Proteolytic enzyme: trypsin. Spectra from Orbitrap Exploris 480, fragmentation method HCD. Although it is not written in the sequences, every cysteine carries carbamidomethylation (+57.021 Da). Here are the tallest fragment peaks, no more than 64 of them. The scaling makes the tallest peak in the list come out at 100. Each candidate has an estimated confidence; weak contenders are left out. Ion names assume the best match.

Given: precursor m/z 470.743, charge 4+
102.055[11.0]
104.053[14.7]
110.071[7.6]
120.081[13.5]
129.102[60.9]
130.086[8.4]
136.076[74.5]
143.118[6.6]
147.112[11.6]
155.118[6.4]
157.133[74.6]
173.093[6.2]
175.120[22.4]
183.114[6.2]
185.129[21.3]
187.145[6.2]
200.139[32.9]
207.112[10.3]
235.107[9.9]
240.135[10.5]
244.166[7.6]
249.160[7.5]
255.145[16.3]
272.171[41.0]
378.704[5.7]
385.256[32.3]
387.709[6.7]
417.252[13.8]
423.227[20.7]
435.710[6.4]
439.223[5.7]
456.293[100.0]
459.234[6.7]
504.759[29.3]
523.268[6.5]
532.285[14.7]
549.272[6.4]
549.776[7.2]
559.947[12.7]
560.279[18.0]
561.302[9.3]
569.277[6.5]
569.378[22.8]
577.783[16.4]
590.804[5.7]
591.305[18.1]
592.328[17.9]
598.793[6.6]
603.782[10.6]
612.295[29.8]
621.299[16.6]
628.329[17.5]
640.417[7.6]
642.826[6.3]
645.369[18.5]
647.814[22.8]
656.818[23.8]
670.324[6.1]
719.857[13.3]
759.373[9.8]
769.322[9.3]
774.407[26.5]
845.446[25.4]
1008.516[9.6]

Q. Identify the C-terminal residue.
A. K = lysine.

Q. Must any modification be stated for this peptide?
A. No reportable modification.

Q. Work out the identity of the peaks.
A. y1+ at 147.112 | y3+ at 417.252 | y4+ at 532.285 | y5+ at 645.369 | y6+ at 774.407 | y6++ at 387.709 | y7+ at 845.446 | y7++ at 423.227 | y8+ at 1008.516 | y8++ at 504.759 | y9++ at 561.302 | y12++ at 719.857 | b2+ at 185.129 | b6+ at 628.329 | b7+ at 759.373 | y1-H2O+ at 129.102 | y1-NH3+ at 130.086 | y6-H2O++ at 378.704 | a2+ at 157.133 | immonium E at 102.055 | immonium M at 104.053 | immonium Y at 136.076

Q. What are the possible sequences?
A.
- AIEKADMLYAEIDRNK | firm, 99%